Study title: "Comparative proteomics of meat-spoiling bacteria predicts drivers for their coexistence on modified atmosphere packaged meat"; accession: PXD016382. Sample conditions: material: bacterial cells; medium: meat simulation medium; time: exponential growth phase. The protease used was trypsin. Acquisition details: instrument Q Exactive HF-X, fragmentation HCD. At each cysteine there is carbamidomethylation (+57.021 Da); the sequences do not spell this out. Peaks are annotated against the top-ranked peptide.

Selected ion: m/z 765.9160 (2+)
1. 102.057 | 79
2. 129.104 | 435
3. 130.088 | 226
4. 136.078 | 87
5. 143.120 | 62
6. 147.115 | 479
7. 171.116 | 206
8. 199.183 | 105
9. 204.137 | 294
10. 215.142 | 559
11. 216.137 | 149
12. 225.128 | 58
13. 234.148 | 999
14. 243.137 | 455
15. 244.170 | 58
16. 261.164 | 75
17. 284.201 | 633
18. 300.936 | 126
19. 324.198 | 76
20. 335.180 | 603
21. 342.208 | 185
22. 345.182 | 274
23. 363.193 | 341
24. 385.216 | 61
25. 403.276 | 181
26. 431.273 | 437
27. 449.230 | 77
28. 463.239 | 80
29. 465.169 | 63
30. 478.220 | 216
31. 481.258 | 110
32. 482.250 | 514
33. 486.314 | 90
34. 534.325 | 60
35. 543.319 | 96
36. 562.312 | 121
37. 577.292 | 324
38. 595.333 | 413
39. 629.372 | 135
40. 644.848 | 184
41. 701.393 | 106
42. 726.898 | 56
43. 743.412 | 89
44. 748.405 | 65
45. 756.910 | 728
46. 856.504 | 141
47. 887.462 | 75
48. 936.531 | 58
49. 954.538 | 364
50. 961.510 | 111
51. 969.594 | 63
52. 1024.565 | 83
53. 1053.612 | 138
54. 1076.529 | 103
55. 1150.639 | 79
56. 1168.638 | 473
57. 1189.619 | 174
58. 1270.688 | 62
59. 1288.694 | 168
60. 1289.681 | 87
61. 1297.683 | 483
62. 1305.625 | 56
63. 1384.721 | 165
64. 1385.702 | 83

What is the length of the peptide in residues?
It has 13 residues.

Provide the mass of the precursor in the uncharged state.
The value is 1529.817 Da, the product of (m/z − 1.00728) and 2.

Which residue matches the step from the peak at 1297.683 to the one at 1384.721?
The gap is 87.038, which matches serine (S), residue mass 87.032.

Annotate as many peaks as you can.
102.057: a1, 129.104: y1-H2O, 130.088: y1-NH3, 147.115: y1, 215.142: a2, 216.137: y2-H2O, 225.128: b2-H2O, 234.148: y2, 243.137: b2, 324.198: b3-H2O, 342.208: b3, 345.182: y3-H2O, 363.193: y3, 478.220: y4, 481.258: y8 2+, 577.292: y5, 644.848: y11 2+, 701.393: y12 2+, 756.910: precursor-H2O 2+, 936.531: b8-H2O, 954.538: b8, 961.510: y8, 1053.612: b9, 1076.529: y9, 1168.638: b10, 1189.619: y10, 1270.688: y11-H2O, 1288.694: y11, 1297.683: b11, 1384.721: b12

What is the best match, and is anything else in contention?
EIVIDRLDVDESK
ID confidence: near certain
Lower-ranked matches: -
Probable co-eluting peptide: IIGM(+15.99)DVTDQPALDK/2 at m/z 766.40, with 284.201: b3, 543.319: y5, 887.462: y8, 1305.625: y12